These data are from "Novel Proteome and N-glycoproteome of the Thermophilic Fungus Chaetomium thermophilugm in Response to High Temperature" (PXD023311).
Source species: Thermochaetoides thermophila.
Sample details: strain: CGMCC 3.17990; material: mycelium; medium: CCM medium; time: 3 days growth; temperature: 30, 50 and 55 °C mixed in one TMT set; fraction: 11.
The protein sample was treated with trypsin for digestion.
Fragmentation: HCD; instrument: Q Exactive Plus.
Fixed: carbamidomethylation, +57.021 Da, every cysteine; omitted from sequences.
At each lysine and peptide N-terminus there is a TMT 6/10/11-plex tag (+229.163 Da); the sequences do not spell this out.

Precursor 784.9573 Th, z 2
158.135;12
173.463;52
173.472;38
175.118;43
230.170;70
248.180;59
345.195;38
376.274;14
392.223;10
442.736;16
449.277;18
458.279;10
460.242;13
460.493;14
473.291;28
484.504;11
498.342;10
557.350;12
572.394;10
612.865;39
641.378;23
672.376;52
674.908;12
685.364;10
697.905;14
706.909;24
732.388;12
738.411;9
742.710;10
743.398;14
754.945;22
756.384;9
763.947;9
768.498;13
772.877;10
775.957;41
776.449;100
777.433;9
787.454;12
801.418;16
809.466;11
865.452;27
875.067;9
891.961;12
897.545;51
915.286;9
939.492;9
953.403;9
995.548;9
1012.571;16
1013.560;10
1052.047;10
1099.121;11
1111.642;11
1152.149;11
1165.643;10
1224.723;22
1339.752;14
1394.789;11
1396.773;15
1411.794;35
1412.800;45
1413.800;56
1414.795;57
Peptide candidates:
* DLVDEVHKR: 99%
Calculated monoisotopic mass: 1567.9088 Da
Precursor mass error: -5.6 ppm
Explained intensity: 41%
Species: Chaetomium thermophilum
Measured neutral mass: 1567.900 Da
Interpreted peaks:
y1	175.12
cleaved tag	230.17
b1	345.20
y5++	449.28
b2	458.28
b3	557.35
y8++	612.87
b4	672.38
b8++	697.91
y4	768.50
prec-H2O++	775.96
prec-NH3++	776.45
b5	801.42
y5	897.55
y6-NH3	995.55
y6	1012.57
y7	1111.64
y8	1224.72
b8	1394.79